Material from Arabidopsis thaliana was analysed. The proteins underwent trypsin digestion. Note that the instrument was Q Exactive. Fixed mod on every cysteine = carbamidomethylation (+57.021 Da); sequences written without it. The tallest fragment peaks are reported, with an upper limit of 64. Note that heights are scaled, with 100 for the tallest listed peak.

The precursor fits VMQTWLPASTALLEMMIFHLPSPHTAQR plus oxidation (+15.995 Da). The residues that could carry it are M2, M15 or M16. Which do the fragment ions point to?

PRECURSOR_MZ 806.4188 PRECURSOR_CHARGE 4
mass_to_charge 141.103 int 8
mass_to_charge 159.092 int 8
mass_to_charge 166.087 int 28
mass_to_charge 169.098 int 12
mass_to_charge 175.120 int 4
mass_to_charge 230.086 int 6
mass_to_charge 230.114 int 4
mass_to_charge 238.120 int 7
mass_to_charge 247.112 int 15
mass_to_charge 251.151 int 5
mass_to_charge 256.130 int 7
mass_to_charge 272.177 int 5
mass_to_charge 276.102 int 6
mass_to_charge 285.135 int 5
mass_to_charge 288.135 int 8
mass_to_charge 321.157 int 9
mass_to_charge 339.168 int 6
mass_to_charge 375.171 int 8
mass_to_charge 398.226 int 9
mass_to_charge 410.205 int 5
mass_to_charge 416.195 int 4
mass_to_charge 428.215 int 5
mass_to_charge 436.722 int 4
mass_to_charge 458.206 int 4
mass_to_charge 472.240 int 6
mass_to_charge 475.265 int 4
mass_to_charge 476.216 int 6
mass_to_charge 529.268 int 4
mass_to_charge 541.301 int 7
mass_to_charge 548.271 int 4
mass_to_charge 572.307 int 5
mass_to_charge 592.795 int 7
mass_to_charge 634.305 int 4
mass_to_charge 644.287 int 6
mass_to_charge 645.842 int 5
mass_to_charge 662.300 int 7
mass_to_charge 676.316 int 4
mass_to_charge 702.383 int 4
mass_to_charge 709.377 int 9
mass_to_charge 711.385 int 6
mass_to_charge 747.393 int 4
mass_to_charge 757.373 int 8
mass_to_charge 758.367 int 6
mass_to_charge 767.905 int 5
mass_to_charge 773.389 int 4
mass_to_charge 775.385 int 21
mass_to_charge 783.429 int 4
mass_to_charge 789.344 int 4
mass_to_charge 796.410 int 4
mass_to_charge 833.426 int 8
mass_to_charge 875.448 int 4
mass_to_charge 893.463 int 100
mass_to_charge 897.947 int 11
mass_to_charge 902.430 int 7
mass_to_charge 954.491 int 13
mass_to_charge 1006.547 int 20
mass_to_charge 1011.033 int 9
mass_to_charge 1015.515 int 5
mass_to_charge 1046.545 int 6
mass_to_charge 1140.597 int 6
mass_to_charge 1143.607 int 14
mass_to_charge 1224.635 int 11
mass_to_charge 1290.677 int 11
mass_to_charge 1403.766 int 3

The modification sits at M2, so the peptide is VM[+15.9949]QTWLPASTALLEMMIFHLPSPHTAQR. The ion evidence from b2 at 247.112, b6 at 775.385 and y16++ at 954.491 matches a modified M2 and not a modification on M15. On the basis of b2 at 247.112, b6 at 775.385 and y16++ at 954.491, the site that fits is M2, not M16.

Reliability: near certain, 99%
Matched peaks: 141.103 [int. PA-CO], 159.092 [Imm-W], 169.098 [int. PA], 175.120 [y1], 230.114 [int. QT], 238.120 [int. PAS-H2O], 247.112 [b2], 251.151 [int. HL], 256.130 [int. PAS], 276.102 [int. M[+15.9949]Q], 285.135 [int. FH], 288.135 [int. TW], 375.171 [b3], 416.195 [int. QTW], 428.215 [int. PASTA], 458.206 [b4-H2O], 475.265 [y4], 476.216 [b4], 541.301 [int. PASTAL], 572.307 [y10++], 634.305 [a5], 644.287 [b5-H2O], 645.842 [y11++], 662.300 [b5], 702.383 [y12++], 709.377 [y6], 711.385 [b6-CH4SO], 747.393 [a6], 757.373 [b6-H2O], 767.905 [y13++], 775.385 [b6], 796.410 [y7], 833.426 [y14++], 875.448 [y8-H2O], 893.463 [y8], 897.947 [y15++], 954.491 [y16++], 1006.547 [y9], 1011.033 [y17++], 1046.545 [y18++], 1140.597 [y20++], 1143.607 [y10], 1224.635 [y22++], 1290.677 [y11], 1403.766 [y12]